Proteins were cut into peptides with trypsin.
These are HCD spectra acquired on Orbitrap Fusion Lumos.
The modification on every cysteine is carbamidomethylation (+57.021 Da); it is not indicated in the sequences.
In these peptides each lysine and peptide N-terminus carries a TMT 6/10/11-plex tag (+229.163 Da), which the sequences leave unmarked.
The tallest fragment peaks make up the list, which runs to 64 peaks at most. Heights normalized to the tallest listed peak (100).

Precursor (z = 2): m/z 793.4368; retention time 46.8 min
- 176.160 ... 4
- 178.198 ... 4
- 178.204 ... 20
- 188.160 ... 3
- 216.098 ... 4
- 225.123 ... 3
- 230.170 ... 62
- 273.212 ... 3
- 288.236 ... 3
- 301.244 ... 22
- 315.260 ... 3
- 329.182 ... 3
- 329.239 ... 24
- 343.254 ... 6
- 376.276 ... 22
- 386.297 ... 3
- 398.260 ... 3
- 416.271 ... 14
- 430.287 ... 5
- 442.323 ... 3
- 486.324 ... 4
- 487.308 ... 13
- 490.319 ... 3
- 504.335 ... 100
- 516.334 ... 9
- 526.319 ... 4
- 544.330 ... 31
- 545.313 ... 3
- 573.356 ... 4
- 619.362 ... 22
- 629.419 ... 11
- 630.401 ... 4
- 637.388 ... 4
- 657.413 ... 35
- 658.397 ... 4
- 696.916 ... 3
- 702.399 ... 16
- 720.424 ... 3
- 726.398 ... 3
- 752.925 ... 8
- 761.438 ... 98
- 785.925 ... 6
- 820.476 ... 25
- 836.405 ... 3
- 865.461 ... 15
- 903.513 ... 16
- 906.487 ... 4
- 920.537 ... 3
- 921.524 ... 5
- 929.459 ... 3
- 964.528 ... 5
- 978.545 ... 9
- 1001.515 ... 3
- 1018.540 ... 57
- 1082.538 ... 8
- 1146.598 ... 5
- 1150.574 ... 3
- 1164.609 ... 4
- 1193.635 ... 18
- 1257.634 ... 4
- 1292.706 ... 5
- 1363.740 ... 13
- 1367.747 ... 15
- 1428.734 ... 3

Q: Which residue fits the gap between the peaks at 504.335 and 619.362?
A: Peak-to-peak difference 115.027; matches asparagine (N) with deamidation, residue mass 115.027.

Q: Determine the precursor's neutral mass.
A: In daltons, 1584.859, from (m/z − 1.00728) × 2.

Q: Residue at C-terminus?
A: It is lysine (K).

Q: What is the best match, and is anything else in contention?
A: VSQLYM[Oxidation]N[Deamidated]QK 99%

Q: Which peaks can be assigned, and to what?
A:
y1 +K	376.276
y2 +Q	504.335
y3 +N[Deamidated]	619.362
y5 +YM[Oxidation]	929.459
y8 +SQL	1257.634
b1 +V	329.239
b2 +S	416.271
b3 +Q	544.330
b4 +L	657.413
b5 +Y	820.476
b7 +M[Oxidation]N[Deamidated]	1082.538
y2-H2O	486.324
y2-NH3	487.308
y4-CH4SO	702.399
y5-CH4SO	865.461
y6-CH4SO	978.545
y8-CH4SO	1193.635
b2-H2O	398.260
b3-H2O	526.319
b6-CH4SO	903.513
b7-CH4SO	1018.540
b8-CH4SO	1146.598
a1	301.244
a3	516.334
a4	629.419
precursor-CH4SO 2+	761.438
internal-SQ	216.098
internal-SQL	329.182
tag ion	230.170